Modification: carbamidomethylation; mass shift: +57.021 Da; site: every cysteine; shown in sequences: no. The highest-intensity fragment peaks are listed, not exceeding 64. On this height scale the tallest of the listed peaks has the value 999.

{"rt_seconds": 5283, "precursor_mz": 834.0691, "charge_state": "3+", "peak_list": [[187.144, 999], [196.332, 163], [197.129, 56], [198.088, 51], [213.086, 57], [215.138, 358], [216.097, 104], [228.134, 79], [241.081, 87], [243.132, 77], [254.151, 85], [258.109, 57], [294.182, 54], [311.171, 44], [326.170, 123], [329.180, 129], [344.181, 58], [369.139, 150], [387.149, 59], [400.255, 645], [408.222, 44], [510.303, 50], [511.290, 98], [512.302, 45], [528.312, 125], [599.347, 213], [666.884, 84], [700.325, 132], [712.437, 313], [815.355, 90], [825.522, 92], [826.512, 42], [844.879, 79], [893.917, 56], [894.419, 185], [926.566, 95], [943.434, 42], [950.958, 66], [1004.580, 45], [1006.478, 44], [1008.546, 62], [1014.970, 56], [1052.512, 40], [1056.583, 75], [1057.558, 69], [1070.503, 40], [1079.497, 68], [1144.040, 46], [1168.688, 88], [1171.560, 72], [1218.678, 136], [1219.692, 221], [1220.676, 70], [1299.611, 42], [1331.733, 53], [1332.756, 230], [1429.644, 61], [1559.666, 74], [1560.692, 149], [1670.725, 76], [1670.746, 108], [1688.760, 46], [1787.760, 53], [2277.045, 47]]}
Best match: TLEEQIVQMEQDLKDYENFK
Confidence: confident, 99%
Mods: none | Molecular formula: C109H170N26O39S | Monoisotopic mass: 2499.1839 Da | Error: +0.6 ppm | Intensity explained: 33% | Bond coverage: 9 of 19 | Measured neutral mass: 2499.185 Da | Residues whose order the peaks leave open: T1-L2, E4-I6, V7-E10, D12-K14, Y16-E17, F19-K20
Identified fragments:
  294.182 y2 +FK
  408.222 y3 +N
  700.325 y5 +YE
  815.355 y6 +D
  1171.560 y9 +DLK
  1299.611 y10 +Q
  893.917 y14++
  215.138 b2 +TL
  344.181 b3 +E
  1670.746 y13-NH3
  1070.503 y17-NH3++
  197.129 b2-H2O
  326.170 b3-H2O
  187.144 a2
  369.139 internal EEQ-H2O
  387.149 internal EEQ

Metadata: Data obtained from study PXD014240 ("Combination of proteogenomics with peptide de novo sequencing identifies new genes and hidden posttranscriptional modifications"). The sample originates from Sordaria macrospora. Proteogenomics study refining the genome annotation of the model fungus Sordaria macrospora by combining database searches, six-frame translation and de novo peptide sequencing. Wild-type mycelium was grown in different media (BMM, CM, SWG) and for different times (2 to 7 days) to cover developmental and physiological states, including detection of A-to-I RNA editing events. Experimental condition: strain: R19027 (wild type); genotype: wild type; genome: PRJNA391581; material: mycelium; time: 7 days; medium: BMM liquid medium; method: trypsin digestion, pH 8. Protein digestion was performed with trypsin.